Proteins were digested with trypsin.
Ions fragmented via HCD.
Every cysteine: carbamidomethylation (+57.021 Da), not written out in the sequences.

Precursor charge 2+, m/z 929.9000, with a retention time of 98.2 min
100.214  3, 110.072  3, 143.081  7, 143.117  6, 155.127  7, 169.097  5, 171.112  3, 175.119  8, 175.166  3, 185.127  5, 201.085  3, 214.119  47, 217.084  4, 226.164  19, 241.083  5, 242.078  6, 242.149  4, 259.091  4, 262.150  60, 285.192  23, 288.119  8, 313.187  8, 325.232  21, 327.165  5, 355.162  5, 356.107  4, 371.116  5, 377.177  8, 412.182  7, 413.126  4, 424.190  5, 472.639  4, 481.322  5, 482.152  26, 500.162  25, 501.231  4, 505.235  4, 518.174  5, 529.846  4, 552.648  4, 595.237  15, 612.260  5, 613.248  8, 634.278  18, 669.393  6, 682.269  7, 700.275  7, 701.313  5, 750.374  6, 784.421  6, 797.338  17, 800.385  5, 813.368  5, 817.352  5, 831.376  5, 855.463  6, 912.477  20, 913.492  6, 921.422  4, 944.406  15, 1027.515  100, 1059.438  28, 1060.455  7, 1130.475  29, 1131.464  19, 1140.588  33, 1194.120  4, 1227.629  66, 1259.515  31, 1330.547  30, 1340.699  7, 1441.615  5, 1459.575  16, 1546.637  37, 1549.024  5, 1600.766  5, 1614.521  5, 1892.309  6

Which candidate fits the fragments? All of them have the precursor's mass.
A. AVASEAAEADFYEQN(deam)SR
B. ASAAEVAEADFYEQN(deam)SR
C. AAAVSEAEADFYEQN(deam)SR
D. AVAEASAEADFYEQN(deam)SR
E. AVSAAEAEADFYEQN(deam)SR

C fits best.

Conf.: 90%
Fragment assignments: {"262.150": "y(2)", "214.119": "b(3)", "1546.637": "y(13)", "1259.515": "y(10)", "1330.547": "y(11)", "1130.475": "y(9)", "1059.438": "y(8)", "285.192": "a(4)", "634.278": "y(5)", "797.338": "y(6)", "1459.575": "y(12)", "944.406": "y(7)", "313.187": "b(4)", "377.177": "y(3)", "175.119": "y(1)", "288.119": "internal-SEA", "143.081": "b(2)", "800.385": "b(9)", "505.235": "y(4)", "242.149": "internal-AAV"}